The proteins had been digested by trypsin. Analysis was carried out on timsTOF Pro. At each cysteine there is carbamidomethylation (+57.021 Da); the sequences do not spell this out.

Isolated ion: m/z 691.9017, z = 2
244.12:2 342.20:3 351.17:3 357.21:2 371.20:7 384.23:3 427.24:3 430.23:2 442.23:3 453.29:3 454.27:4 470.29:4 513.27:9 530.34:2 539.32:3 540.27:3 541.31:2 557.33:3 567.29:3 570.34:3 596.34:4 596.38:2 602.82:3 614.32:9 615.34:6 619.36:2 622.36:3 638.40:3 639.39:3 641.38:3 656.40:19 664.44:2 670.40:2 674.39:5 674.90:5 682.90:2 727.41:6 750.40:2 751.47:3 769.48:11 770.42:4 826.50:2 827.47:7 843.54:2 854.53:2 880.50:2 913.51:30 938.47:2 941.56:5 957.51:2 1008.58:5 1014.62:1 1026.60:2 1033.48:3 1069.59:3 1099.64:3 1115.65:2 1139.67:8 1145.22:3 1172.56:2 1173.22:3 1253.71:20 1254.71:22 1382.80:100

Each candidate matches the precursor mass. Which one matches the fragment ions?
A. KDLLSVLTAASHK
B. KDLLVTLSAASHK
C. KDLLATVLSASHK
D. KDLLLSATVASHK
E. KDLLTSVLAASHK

A, i.e. KDLLSVLTAASHK.

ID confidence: almost certain
Fragment assignments: b2 at 244.12; b3 at 357.21; y3 at 371.20; y4 at 442.23; b4 at 470.29; y5 at 513.27; b5-H2O at 539.32; b11-H2O(2+) at 541.31; b5 at 557.33; y11(2+) at 570.34; y6 at 614.32; b6-H2O at 638.40; b6 at 656.40; p-H2O(2+) at 682.90; y7 at 727.41; b7-H2O at 751.47; b7 at 769.48; y9 at 913.51; b9 at 941.56; y10-H2O at 1008.58; y10 at 1026.60; b11 at 1099.64; y11 at 1139.67; y12 at 1254.71; p at 1382.80